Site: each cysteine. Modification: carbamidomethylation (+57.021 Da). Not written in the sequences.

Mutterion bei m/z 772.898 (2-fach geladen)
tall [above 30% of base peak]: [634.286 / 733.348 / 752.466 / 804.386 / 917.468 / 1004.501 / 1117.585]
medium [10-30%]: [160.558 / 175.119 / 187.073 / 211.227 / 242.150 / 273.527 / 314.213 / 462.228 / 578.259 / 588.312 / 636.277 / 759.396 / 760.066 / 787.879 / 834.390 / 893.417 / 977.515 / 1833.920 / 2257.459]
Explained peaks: 175.119 y1+; 804.386 y7+; 917.468 y8+; 1004.501 y9+; 1117.585 y10+; 187.073 b2+; 242.150 internal LGA
Peptide candidates:
#1 GELGALSLSVEAENR	90%
Mods: none; Molecular formula: C64H109N19O25; Calculated monoisotopic mass: 1543.7842 Da; Explained intensity: 37%; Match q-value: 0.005; Protein: Transcriptional activator protein LasR (lasR, P25084); Location: 123-137; Protein's organism: Pseudomonas aeruginosa; Observed mass: 1543.781 Da

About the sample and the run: The material is from Pseudomonas aeruginosa BWHPSA046. Sample details: strain: PAO1; material: total cell lysate; extract: streptavidin enrichment of desthiobiotin-clicked proteins. Protein cleavage by trypsin. Instrument = Q Exactive Plus. Charge deconvolution was applied to those fragments whose charge was readable.